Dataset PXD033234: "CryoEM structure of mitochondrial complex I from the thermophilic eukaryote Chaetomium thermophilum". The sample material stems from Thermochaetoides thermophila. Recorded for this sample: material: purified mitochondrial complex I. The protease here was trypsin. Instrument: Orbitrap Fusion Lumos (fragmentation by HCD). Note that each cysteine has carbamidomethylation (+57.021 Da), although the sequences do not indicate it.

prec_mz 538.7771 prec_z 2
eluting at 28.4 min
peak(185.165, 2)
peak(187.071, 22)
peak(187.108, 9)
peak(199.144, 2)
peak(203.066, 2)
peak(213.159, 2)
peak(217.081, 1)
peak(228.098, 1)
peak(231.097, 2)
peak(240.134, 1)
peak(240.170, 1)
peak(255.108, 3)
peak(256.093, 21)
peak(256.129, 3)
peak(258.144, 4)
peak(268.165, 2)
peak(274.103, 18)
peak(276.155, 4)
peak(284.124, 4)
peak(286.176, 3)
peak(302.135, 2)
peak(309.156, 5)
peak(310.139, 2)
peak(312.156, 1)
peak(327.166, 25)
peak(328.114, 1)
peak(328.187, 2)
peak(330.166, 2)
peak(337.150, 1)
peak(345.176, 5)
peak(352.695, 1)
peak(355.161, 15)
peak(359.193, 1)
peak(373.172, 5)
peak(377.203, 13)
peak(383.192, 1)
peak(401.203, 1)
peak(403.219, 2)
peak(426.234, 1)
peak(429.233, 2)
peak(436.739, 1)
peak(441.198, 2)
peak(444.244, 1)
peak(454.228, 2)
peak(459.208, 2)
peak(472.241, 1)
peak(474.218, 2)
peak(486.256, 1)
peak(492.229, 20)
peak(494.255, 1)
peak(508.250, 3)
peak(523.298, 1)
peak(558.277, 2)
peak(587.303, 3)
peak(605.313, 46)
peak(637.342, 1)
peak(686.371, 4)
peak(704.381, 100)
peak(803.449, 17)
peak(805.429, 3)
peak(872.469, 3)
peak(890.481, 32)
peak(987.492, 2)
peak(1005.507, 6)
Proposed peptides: {"ADSVVLDTEK": "99%"}
PTMs: none; Theoretical neutral mass: 1075.5397 Da; Precursor error: -0.1 ppm; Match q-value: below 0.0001; From protein: Iron-sulfur cluster biogenesis chaperone, mitochondrial (CTHT_0033740, G0S5V3); Residues: 573-582; Protein's organism: Chaetomium thermophilum; Measured neutral mass: 1075.540 Da
Fragment assignments:
peak(185.165, 2) (int(VL-CO))
peak(187.071, 22) (b2+)
peak(187.108, 9) (int(SV))
peak(199.144, 2) (int(VV))
peak(203.066, 2) (int(DS))
peak(213.159, 2) (int(VL))
peak(217.081, 1) (int(DT))
peak(228.098, 1) (none)
peak(231.097, 2) (int(TE))
peak(240.134, 1) (none)
peak(240.170, 1) (none)
peak(255.108, 3) (none)
peak(256.093, 21) (b3-H2O+)
peak(256.129, 3) (none)
peak(258.144, 4) (y2-H2O+)
peak(268.165, 2) (int(SVV-H2O))
peak(274.103, 18) (b3+)
peak(276.155, 4) (y2+)
peak(284.124, 4) (int(DSV-H2O))
peak(286.176, 3) (int(SVV))
peak(302.135, 2) (int(DSV))
peak(309.156, 5) (none)
peak(310.139, 2) (none)
peak(312.156, 1) (int(LDT-H2O))
peak(327.166, 25) (none)
peak(328.114, 1) (none)
peak(328.187, 2) (int(VLD))
peak(330.166, 2) (int(LDT))
peak(337.150, 1) (none)
peak(345.176, 5) (a4+)
peak(352.695, 1) (y6++)
peak(355.161, 15) (b4-H2O+)
peak(359.193, 1) (y3-H2O+)
peak(373.172, 5) (b4+)
peak(377.203, 13) (y3+)
peak(383.192, 1) (none)
peak(401.203, 1) (int(DSVV))
peak(403.219, 2) (none)
peak(426.234, 1) (none)
peak(429.233, 2) (int(VLDT))
peak(436.739, 1) (y8-H2O++)
peak(441.198, 2) (none)
peak(444.244, 1) (a5+)
peak(454.228, 2) (b5-H2O+)
peak(459.208, 2) (int(LDTE))
peak(472.241, 1) (b5+)
peak(474.218, 2) (y4-H2O+)
peak(486.256, 1) (none)
peak(492.229, 20) (y4+)
peak(494.255, 1) (y9-H2O++)
peak(508.250, 3) (none)
peak(523.298, 1) (none)
peak(558.277, 2) (none)
peak(587.303, 3) (y5-H2O+)
peak(605.313, 46) (y5+)
peak(637.342, 1) (none)
peak(686.371, 4) (y6-H2O+)
peak(704.381, 100) (y6+)
peak(803.449, 17) (y7+)
peak(805.429, 3) (none)
peak(872.469, 3) (y8-H2O+)
peak(890.481, 32) (y8+)
peak(987.492, 2) (y9-H2O+)
peak(1005.507, 6) (y9+)